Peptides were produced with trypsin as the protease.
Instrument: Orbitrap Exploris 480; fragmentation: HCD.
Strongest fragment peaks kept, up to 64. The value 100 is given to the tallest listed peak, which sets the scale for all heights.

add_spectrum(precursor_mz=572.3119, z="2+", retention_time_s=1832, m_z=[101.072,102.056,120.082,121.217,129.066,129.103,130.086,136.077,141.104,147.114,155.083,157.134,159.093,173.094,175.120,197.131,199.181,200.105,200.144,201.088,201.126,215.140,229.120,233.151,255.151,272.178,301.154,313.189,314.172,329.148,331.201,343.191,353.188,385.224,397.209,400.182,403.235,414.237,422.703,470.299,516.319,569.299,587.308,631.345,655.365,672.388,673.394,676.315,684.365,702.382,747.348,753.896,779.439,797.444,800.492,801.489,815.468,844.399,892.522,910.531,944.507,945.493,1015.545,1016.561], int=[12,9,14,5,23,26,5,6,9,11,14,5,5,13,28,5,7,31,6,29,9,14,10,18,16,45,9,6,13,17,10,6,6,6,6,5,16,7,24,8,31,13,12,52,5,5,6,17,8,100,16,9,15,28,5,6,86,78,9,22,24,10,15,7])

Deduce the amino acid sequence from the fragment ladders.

A neutral mass of 1142.609 Da follows from the precursor at m/z 572.3119 with charge 2+.

y ladder (C-terminus first), start = water + proton (19.018):
y1 175.120: +156.102 = R
y3 403.235: +228.115 = a gap, perhaps D + L/I, or E + V
y4 516.319: +113.084 = L/I
y5 631.345: +115.026 = D
y6 702.382: +71.037 = A
y7 815.468: +113.086 = L/I
y8 944.507: +129.039 = E
y9 1015.545: +71.038 = A
The whole peptide (MH+) lies 128.07 above the last y ion, matching a gap, perhaps Q, or A + G

b series, read from the N-terminus, starting from a proton (1.007):
b? 129.066: +128.059 = a gap, perhaps Q, or A + G
b? 200.105: +71.039 = A
b? 329.148: +129.043 = E

These steps get as far as <gap 128.059>AELADL<gap 228.115>R, leaving the gaps open. Any L could be I.

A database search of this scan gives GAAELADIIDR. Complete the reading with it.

- GA: calculated 128.059, observed 128.059
- ID: calculated 228.111, observed 228.115
Total: 1142.593 Da calculated, 1142.609 Da from the precursor.

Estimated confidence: 90%
Labelled peaks:
- 101.07: a2
- 102.06: E immonium
- 129.07: b2
- 173.09: int. AE-CO
- 175.12: y1
- 200.11: b3
- 201.09: int. AE
- 201.13: int. DI-CO
- 229.12: int. DI
- 301.15: a4
- 314.17: int. AEL
- 329.15: b4
- 385.22: y3-H2O
- 403.24: y3
- 516.32: y4
- 631.35: y5
- 684.37: y6-H2O
- 702.38: y6
- 815.47: y7
- 944.51: y8
- 1015.55: y9